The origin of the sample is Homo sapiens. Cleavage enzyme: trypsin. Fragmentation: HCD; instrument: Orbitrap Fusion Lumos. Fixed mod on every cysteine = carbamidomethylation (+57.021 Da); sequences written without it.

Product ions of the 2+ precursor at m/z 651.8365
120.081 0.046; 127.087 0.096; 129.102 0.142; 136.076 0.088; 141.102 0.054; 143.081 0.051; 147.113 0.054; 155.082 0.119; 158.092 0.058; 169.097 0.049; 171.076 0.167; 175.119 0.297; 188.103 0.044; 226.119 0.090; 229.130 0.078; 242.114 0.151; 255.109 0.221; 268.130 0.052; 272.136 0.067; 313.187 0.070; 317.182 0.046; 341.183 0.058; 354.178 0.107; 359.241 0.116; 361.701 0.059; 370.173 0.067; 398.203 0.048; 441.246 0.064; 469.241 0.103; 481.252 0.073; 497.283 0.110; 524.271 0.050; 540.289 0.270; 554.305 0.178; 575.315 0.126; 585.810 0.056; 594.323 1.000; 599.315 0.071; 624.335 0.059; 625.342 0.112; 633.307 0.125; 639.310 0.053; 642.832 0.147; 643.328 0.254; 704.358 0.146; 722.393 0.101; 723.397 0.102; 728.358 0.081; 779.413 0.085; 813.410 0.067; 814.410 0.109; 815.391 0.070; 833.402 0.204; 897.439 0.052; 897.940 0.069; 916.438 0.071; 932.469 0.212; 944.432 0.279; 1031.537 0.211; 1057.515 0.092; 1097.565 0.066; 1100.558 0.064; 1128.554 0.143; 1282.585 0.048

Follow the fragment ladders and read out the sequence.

Taking the precursor at m/z 651.8365 with its charge of 2+, we get a neutral mass of 1301.658 Da.

In the y series, reading runs from the C-terminus and begins at water plus a proton (19.018):
y1 175.119: +156.101 = R
y3 359.241: +184.122 = maybe A + L/I; order not shown
y5 575.315: +216.074 = maybe D + T, or E + S; order not shown
y6 704.358: +129.043 = E
y7 833.402: +129.044 = E
y8 932.469: +99.067 = V
y9 1031.537: +99.068 = V
Whole peptide (MH+) minus the last y ion: 271.13 = maybe D + R; order not shown

The b series goes from the N-terminus, and its starting value is a proton (1.007):
b2 272.136: +271.129 = maybe D + R; order not shown
b 599.315: +327.179 = unidentified residues
b 728.358: +129.043 = E
b 815.391: +87.033 = S
b 944.432: +129.041 = E
b 1057.515: +113.083 = L/I
b 1128.554: +71.039 = A
End of the b ladder to MH+ - H2O: 156.10 = R

Putting the steps together: [271.129 Da]VVEESELAR. This is not a full sequence. Each L may be isoleucine.

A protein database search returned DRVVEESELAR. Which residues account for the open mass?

271.129 = DR (calculated 271.128)
Calculated mass 1301.658 Da; observed 1301.658 Da.

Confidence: confident
Fragment matches:
| m/z | ion |
|---|---|
| 158.092 | y(1)-NH3 |
| 175.119 | y(1) |
| 229.130 | y(2)-NH3 |
| 255.109 | b(2)-NH3 |
| 272.136 | b(2) |
| 354.178 | b(3)-NH3 |
| 359.241 | y(3) |
| 575.315 | y(5) |
| 585.810 | y(10)-NH3²⁺ |
| 594.323 | y(10)²⁺ |
| 599.315 | b(5) |
| 642.832 | precursor-H2O²⁺ |
| 643.328 | precursor-NH3²⁺ |
| 704.358 | y(6) |
| 728.358 | b(6) |
| 815.391 | b(7) |
| 833.402 | y(7) |
| 916.438 | a(8) |
| 932.469 | y(8) |
| 944.432 | b(8) |
| 1031.537 | y(9) |
| 1057.515 | b(9) |
| 1100.558 | a(10) |
| 1128.554 | b(10) |